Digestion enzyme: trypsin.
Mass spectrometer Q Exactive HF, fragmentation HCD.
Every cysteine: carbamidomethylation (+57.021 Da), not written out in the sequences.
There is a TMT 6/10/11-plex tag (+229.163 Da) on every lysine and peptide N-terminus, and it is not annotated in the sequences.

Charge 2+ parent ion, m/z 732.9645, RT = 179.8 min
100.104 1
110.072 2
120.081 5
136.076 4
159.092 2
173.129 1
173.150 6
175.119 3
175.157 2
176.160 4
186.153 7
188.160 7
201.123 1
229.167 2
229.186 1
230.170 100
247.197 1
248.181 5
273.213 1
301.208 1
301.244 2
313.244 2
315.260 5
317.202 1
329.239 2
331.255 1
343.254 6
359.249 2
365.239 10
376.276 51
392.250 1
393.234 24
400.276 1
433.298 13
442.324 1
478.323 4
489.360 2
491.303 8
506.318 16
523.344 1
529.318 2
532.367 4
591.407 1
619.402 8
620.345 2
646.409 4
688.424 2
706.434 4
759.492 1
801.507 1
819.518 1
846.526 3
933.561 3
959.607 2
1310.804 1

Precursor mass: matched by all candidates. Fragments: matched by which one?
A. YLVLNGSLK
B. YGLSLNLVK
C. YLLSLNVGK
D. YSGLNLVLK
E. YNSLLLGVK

YLLSLNVGK, labeled C. In terms of matched b and y ions, the counts are 5 for A, 2 for B, 13 for C, 3 for D and 4 for E.

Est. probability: 0.99
Identified fragments: [(376.28, "y1 +K"), (433.30, "y2 +G"), (532.37, "y3 +V"), (646.41, "y4 +N"), (759.49, "y5 +L"), (846.53, "y6 +S"), (959.61, "y7 +L"), (393.23, "b1 +Y"), (506.32, "b2 +L"), (619.40, "b3 +L"), (706.43, "b4 +S"), (819.52, "b5 +L"), (933.56, "b6 +N"), (359.25, "y1-NH3"), (688.42, "b4-H2O"), (801.51, "b5-H2O"), (365.24, "a1"), (478.32, "a2"), (591.41, "a3"), (173.13, "internal LS-CO"), (201.12, "internal LS"), (136.08, "imm(Y)"), (230.17, "cleaved tag")]